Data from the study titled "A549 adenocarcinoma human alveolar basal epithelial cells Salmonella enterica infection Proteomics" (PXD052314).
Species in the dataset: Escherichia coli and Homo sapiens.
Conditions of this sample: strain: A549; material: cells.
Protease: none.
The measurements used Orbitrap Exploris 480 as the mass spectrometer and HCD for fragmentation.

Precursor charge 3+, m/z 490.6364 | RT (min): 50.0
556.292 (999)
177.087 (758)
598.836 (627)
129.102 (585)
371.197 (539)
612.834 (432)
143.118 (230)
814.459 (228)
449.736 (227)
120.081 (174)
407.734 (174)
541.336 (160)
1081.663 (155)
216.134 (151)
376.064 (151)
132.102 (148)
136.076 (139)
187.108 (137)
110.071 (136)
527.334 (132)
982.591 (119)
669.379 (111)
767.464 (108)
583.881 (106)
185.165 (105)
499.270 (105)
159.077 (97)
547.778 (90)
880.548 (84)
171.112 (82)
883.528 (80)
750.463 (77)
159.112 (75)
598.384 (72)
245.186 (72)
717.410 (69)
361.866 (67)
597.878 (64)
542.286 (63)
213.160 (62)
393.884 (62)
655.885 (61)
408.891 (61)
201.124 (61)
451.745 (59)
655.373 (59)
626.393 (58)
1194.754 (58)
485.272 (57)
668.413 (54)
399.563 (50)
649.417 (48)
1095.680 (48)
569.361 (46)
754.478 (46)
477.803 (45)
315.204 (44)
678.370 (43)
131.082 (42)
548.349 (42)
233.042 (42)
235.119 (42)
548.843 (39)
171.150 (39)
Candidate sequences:
  VSKPTLKEVVIVSA, 99%
Modified residues: none
Molecular formula: C67H120N16O20
Calculated mass: 1468.8865 Da
Cleavages seen: 9 of 13
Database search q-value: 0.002
Protein: Acetyl-CoA acetyltransferase, mitochondrial (ACAT1, P24752)
Measured neutral mass: 1468.887 Da
Order not shown by the fragments: V1-S2, P4-L6, S13-A14
Annotated peaks: 177.087 [y2], 187.108 [b2], 315.204 [b3], 626.393 [b6], 754.478 [b7], 883.528 [b8], 982.591 [b9], 1081.663 [b10], 541.336 [b10²⁺], 1194.754 [b11], 597.878 [b11²⁺], 159.077 [y2-H2O], 569.361 [y6-H2O], 159.112 [a2], 598.384 [b11²⁺ M+1]